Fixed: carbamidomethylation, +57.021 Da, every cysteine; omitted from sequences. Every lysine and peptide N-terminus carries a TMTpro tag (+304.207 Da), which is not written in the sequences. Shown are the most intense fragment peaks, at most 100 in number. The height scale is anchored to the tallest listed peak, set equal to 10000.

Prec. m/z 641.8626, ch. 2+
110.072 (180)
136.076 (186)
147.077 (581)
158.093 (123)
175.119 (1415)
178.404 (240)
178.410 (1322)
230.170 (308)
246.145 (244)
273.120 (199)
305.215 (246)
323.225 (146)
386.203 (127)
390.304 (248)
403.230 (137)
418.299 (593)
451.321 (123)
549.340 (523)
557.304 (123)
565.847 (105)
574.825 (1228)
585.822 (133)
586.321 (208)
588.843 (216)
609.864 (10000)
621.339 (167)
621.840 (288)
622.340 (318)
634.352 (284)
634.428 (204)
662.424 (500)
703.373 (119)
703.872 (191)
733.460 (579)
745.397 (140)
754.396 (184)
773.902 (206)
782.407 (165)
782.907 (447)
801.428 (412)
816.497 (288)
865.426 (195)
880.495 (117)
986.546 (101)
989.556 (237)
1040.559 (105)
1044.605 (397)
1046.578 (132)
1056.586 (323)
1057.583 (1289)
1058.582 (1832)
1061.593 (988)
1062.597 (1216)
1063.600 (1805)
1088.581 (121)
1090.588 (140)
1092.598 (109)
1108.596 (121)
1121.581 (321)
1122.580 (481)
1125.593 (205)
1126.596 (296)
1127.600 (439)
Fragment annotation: y1 175.12, y3 403.23, y7 865.43, b1 418.30, b2 549.34, b3 662.42, b4 733.46, b5 880.50, b7 1108.60, y1-NH3 158.09, y2-NH3 273.12, y3-NH3 386.20, y5-CH4SO 557.30, y7-CH4SO 801.43, b5-CH4SO 816.50, b7-CH4SO 1044.61, b7-H2O 1090.59, a1 390.30, a3 634.43, prec-CH4SO 2+ 609.86, tag ion 305.22
Assignment: IMIAM[Oxidation]LDR, probability 99%
Modifications: oxidation on M5
Species: Homo sapiens
Neutral mass: 1281.711 Da

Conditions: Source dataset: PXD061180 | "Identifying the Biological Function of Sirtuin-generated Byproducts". organism=Homo sapiens. Recorded for this sample: strain: HCT116; material: cell lysate; extract: soluble fraction after 48-58 °C heat gradient; multiplexed treatments: water control, O-acetyl-ADP-ribose, ADP-ribose, nicotinamide, NAD, AMP (1 mM each). enzyme=trypsin. Acquisition details: instrument Orbitrap Fusion Lumos, fragmentation HCD.